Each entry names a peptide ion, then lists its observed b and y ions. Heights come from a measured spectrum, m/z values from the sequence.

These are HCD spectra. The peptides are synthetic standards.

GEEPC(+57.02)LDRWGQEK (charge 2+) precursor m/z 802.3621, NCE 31
mz=644.8088, I=100, annotation=y10^2
mz=187.0713, I=31, annotation=b2
mz=1288.6102, I=31, annotation=y10
mz=803.4158, I=17, annotation=y6
mz=709.3301, I=16, annotation=y11^2
mz=147.1128, I=14, annotation=y1
mz=918.4428, I=11, annotation=y7
mz=1191.5575, I=9, annotation=y9
mz=957.4095, I=8, annotation=b8
mz=1031.5269, I=7, annotation=y8
mz=276.1554, I=7, annotation=y2
mz=316.1139, I=7, annotation=b3
mz=461.2354, I=6, annotation=y4

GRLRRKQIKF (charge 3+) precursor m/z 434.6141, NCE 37
mz=166.0863, I=100, annotation=y1
mz=504.8305, I=68, annotation=b8^2
mz=568.8780, I=42, annotation=b9^2
mz=384.2592, I=36, annotation=b6^2
mz=448.2885, I=29, annotation=b7^2
mz=483.3150, I=23, annotation=b4
mz=320.2117, I=19, annotation=b5^2
mz=294.1812, I=16, annotation=y2
mz=214.1299, I=11, annotation=b2

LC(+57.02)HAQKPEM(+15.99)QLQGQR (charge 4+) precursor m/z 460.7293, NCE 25
mz=620.2841, I=100, annotation=b10^2
mz=488.2576, I=93, annotation=y4
mz=360.1990, I=76, annotation=y3
mz=413.8585, I=29, annotation=b10^3
mz=676.8261, I=28, annotation=b11^2
mz=556.2548, I=14, annotation=b9^2
mz=451.5532, I=9, annotation=b11^3
mz=610.2766, I=8, annotation=b5
mz=601.3416, I=7, annotation=y5
mz=551.7691, I=7, annotation=y9^2
mz=175.1190, I=5, annotation=y1
mz=522.9317, I=4, annotation=y13^3
mz=411.1809, I=3, annotation=b3
mz=371.1723, I=3, annotation=b9^3
mz=244.6324, I=3, annotation=y4^2
mz=303.1775, I=3, annotation=y2
mz=301.1745, I=3, annotation=y5^2
mz=274.1220, I=3, annotation=b2
mz=615.8166, I=3, annotation=y10^2
mz=833.3954, I=2, annotation=b14^2
mz=482.2180, I=2, annotation=b4
mz=513.2465, I=2, annotation=b13^3
mz=738.3716, I=2, annotation=b6
mz=494.2393, I=1, annotation=b12^3
mz=418.2158, I=1, annotation=b7^2
mz=180.6031, I=1, annotation=y3^2

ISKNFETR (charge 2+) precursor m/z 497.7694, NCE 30
mz=441.2274, I=100, annotation=y7^2
mz=666.3206, I=93, annotation=y5
mz=175.1190, I=66, annotation=y1
mz=397.7114, I=61, annotation=y6^2
mz=881.4476, I=43, annotation=y7
mz=794.4155, I=43, annotation=y6
mz=552.2776, I=30, annotation=y4
mz=276.1666, I=16, annotation=y2
mz=405.2092, I=10, annotation=y3
mz=201.1234, I=9, annotation=b2
mz=820.4199, I=5, annotation=b7
mz=443.2613, I=3, annotation=b4

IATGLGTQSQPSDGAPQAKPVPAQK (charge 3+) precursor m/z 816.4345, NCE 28
mz=745.9017, I=100, annotation=y15^2
mz=443.2613, I=63, annotation=y4
mz=532.3166, I=56, annotation=y10^2
mz=343.1976, I=46, annotation=b4
mz=996.5109, I=45, annotation=y20^2
mz=185.1284, I=39, annotation=b2
mz=853.4470, I=32, annotation=y17^2
mz=639.3824, I=32, annotation=y6
mz=596.3458, I=25, annotation=y12^2
mz=1063.6259, I=23, annotation=y10
mz=456.2816, I=22, annotation=b5
mz=917.4763, I=14, annotation=y18^2
mz=1490.7961, I=14, annotation=y15
mz=968.0002, I=13, annotation=y19^2
mz=286.1761, I=13, annotation=b3
mz=1081.5636, I=10, annotation=y22^2
mz=1132.0875, I=9, annotation=y23^2
mz=147.1128, I=8, annotation=y1
mz=809.9310, I=8, annotation=y16^2
mz=275.1714, I=7, annotation=y2
mz=1191.6844, I=7, annotation=y12
mz=767.4774, I=6, annotation=y7
mz=1053.0529, I=6, annotation=y21^2
mz=838.5145, I=6, annotation=y8
mz=742.4094, I=6, annotation=b8
mz=957.5000, I=5, annotation=b10
mz=513.3031, I=5, annotation=b6
mz=697.3754, I=5, annotation=y14^2
mz=653.8593, I=4, annotation=y13^2
mz=346.2085, I=4, annotation=y3
mz=614.3508, I=3, annotation=b7
mz=567.8351, I=3, annotation=y11^2
mz=1167.6061, I=3, annotation=y24^2
mz=829.4414, I=2, annotation=b9
mz=1384.6703, I=2, annotation=b15
mz=1306.7114, I=2, annotation=y13
mz=384.2423, I=1, annotation=y7^2
mz=1134.6630, I=1, annotation=y11
mz=1393.7434, I=1, annotation=y14
mz=966.5731, I=1, annotation=y9
mz=1054.5527, I=1, annotation=b11
mz=419.7609, I=1, annotation=y8^2
mz=953.4869, I=1, annotation=b20^2
mz=483.7902, I=1, annotation=y9^2
mz=1313.6332, I=1, annotation=b14
mz=1705.8867, I=1, annotation=y17
mz=1256.6117, I=1, annotation=b13
mz=320.1949, I=1, annotation=y6^2